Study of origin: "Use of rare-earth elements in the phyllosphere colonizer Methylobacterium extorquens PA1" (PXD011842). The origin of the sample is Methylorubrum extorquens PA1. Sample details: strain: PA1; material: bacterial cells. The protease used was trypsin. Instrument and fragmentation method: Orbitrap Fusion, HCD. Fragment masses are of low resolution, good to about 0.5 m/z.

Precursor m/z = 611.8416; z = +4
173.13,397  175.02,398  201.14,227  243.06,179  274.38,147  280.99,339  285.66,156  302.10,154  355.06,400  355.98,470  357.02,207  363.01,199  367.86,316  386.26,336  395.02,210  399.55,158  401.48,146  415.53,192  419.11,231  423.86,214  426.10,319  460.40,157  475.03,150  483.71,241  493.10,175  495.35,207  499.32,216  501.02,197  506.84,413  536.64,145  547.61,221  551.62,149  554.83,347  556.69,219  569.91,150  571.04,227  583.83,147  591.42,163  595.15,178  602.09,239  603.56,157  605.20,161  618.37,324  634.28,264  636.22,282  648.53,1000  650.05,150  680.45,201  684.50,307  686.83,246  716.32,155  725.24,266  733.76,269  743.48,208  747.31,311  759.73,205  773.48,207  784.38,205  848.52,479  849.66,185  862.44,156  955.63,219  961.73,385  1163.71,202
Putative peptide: LSGKLPEGTTATDLVLTVTQMLR
Est. probability: 99%
Elemental formula: C106H186N28O35S | Calculated monoisotopic mass: 2443.3356 Da | Observed mass: 2443.337 Da
Fragment annotation:
- 173.13: a2
- 175.02: y1
- 201.14: b2
- 274.38: y4++
- 386.26: b4
- 419.11: y3
- 499.32: b5
- 569.91: b12-H2O++
- 648.53: y5
- 725.24: b7
- 747.31: y6
- 848.52: y7
- 961.73: y8